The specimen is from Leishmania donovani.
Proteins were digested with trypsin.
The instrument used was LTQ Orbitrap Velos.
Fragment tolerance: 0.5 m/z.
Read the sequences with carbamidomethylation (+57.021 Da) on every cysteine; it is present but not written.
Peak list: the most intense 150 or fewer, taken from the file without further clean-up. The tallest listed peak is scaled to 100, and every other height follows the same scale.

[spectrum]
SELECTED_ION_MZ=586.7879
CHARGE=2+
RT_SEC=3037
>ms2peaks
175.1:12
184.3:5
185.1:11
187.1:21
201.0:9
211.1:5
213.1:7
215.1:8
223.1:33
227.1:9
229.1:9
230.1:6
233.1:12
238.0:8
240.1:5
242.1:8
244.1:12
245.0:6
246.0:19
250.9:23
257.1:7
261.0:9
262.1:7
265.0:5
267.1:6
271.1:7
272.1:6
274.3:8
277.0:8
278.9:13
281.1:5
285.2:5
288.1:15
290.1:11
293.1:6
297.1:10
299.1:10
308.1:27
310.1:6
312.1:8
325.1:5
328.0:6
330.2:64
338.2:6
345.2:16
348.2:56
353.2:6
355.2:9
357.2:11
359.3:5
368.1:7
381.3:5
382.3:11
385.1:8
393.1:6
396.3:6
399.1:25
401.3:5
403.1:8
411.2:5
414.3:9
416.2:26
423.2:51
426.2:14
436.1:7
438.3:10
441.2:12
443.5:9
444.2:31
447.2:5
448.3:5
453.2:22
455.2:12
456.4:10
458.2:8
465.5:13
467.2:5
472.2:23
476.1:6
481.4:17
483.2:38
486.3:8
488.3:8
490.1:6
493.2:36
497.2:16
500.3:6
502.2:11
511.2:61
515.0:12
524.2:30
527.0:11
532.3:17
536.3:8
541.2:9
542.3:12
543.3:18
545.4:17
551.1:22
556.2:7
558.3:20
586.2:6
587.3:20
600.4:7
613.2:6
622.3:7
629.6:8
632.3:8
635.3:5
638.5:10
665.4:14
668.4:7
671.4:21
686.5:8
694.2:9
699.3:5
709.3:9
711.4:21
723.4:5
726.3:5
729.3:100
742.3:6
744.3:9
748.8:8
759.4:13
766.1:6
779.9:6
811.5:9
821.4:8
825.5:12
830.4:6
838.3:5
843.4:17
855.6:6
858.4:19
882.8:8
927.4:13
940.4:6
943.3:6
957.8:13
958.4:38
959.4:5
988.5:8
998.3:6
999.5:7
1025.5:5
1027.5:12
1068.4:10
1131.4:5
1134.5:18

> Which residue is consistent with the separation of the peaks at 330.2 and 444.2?
Spacing 114.0 -> asparagine (N), residue mass 114.0.

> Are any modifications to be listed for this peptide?
No modification to report.

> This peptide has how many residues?
Length: 11 residues.

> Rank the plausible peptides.
DVDNPSEAVAR, 99%

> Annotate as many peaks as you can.
175.1,y1
187.1,a2
215.1,b2
229.1,y2-NH3
246.0,y2
312.1,b3-H2O
330.2,b3
345.2,y3
416.2,y4
426.2,b4-H2O
444.2,b4
524.2,b5-NH3
541.2,b5
545.4,y5
632.3,y6
711.4,y7-H2O
729.3,y7
843.4,y8
927.4,b9
958.4,y9
959.4,y9 iso1
998.3,b10

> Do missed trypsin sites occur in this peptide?
None present.

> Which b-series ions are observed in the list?
b2, b3, b4, b5, b9 and b10.

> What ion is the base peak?
The m/z 729.3 peak is y7, meaning the last 7 residues (PSEAVAR), charge 1+.

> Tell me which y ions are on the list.
y1, y2, y3, y4, y5, y6, y7, y8 and y9.